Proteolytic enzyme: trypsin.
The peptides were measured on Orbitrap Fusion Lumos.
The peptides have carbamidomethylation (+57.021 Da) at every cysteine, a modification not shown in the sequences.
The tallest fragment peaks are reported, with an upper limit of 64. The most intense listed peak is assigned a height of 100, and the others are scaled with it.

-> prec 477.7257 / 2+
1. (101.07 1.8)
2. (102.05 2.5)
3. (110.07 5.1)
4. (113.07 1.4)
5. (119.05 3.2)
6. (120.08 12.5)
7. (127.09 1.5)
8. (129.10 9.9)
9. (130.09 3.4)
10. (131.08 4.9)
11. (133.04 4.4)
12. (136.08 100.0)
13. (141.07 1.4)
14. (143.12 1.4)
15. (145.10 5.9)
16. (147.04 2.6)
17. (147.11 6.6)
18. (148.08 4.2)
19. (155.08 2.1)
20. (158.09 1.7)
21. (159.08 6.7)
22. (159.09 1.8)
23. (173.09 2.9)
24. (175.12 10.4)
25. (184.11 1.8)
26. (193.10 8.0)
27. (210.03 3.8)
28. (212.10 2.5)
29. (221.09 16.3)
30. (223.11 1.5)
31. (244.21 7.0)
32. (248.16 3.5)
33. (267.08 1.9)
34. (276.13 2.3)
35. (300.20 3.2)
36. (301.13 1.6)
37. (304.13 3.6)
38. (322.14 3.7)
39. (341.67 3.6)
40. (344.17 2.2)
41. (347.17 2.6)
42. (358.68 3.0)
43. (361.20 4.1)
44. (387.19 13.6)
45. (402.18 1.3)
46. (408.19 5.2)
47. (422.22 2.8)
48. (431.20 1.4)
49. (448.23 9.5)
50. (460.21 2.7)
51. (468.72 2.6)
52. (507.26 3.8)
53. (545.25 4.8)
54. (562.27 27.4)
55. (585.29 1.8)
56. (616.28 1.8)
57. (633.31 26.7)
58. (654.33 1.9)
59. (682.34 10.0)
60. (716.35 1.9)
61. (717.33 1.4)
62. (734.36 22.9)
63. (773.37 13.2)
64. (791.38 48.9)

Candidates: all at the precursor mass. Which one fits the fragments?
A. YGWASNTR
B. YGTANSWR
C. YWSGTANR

The peptide is YGTANSWR (B).

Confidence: 99%
Fragment ions:
int GT-CO 131.08
Y immonium 136.08
int GT-H2O 141.07
int TA-CO 145.10
int TA-H2O 155.08
y_1-NH3 158.09
int GT 159.08
W immonium 159.09
int TA 173.09
y_1 175.12
a_2 193.10
b_2 221.09
b_3-H2O 304.13
b_3 322.14
y_2-NH3 344.17
y_6-H2O 2+ 358.68
y_2 361.20
y_7-H2O 2+ 387.19
y_3-NH3 431.20
y_3 448.23
precursor-H2O 2+ 468.72
y_4-NH3 545.25
y_4 562.27
y_5-NH3 616.28
y_5 633.31
y_6-H2O 716.35
y_6-NH3 717.33
y_6 734.36
y_7-H2O 773.37
y_7 791.38